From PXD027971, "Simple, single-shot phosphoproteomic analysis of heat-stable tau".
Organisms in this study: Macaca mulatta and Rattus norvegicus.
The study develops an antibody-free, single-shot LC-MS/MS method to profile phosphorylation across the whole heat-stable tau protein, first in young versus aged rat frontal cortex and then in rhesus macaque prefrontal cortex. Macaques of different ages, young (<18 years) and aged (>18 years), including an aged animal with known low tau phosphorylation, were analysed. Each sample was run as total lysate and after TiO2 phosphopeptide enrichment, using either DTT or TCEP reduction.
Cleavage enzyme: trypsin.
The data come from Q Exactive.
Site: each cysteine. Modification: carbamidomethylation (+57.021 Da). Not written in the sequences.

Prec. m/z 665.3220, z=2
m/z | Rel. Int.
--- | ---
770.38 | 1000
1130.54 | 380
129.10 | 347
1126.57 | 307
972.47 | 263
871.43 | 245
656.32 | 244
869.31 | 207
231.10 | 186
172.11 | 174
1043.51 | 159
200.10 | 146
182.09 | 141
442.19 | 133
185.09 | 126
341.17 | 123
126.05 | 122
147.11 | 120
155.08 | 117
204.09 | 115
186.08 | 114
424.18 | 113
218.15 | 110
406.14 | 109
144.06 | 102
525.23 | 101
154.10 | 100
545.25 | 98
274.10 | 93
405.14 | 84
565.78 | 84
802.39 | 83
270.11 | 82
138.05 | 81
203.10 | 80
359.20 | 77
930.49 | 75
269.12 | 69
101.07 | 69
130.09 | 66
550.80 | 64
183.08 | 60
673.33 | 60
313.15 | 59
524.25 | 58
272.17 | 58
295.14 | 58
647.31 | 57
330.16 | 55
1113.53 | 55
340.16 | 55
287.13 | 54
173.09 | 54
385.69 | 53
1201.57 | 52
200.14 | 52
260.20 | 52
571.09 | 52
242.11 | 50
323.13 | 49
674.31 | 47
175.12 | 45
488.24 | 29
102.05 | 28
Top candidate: QASATTPGQESPR, near certain, 99%
Mods: none
Chemical formula: C53H88N18O22
Calculated mass: 1328.6321 Da
Explained intensity: 53%
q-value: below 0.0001
Source protein: Zinc finger piccolo-type domain-containing protein (EGK_11633, G7MIM0)
Taxon: Macaca mulatta
Neutral mass: 1328.629 Da
Labelled peaks:
101.07  a1+
102.05  Imm-E
155.08  int(PG)
172.11  a2+
173.09  int(AT)
175.12  y1+
182.09  b2-H2O+
183.08  b2-NH3+
185.09  int(SP)
200.10  b2+
203.10  int(TT)
269.12  b3-H2O+
270.11  b3-NH3+
272.17  y2+
287.13  b3+
340.16  b4-H2O+
359.20  y3+
385.69  y7++
442.19  b5-NH3+
488.24  y4+
656.32  prec-H2O++
673.33  y6+
770.38  y7+
871.43  y8+
972.47  y9+
1043.51  y10+
1130.54  y11+
1201.57  y12+
Apparently also in the isolation window: TEVAKKEPDDAK [z=2] - y1+ 147.11, y2+ 218.15, b2+ 231.10, b3+ 330.16, y5+ 545.25, y7+ 802.39, y8+ 930.49